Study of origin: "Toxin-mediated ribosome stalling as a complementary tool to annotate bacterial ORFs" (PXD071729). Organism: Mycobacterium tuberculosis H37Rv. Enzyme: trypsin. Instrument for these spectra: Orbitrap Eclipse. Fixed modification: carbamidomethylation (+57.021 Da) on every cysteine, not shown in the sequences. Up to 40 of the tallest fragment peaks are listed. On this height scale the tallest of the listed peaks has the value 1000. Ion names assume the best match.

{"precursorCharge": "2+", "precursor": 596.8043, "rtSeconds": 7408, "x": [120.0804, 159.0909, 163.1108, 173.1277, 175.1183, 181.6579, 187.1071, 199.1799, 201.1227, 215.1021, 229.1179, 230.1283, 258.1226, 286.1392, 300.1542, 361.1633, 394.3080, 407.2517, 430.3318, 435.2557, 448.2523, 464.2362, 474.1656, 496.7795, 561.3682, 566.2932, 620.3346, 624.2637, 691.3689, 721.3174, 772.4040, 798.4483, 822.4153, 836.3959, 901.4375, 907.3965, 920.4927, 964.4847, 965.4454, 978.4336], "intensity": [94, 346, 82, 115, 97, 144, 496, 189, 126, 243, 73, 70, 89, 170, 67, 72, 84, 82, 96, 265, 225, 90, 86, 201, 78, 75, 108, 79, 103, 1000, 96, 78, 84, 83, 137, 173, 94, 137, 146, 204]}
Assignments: y1 175.1183 | y6 620.3346 | y7 691.3689 | y8 822.4153 | y10 964.4847 | b2 229.1179 | b3 300.1542 | a2 201.1227
Peptide matches:
1. VEAAMASTSGLR (fairly high, 90%)
Mods: none | Theoretical neutral mass: 1191.5918 Da | Intensity explained: 13% | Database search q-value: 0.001 | Protein match: histidine kinase (Rv3365c, Q93IG6) | Location: 66-77 | Species: Mycobacterium tuberculosis | Observed mass: 1191.594 Da | Residues the ladder does not order: V1-E2, S7-L11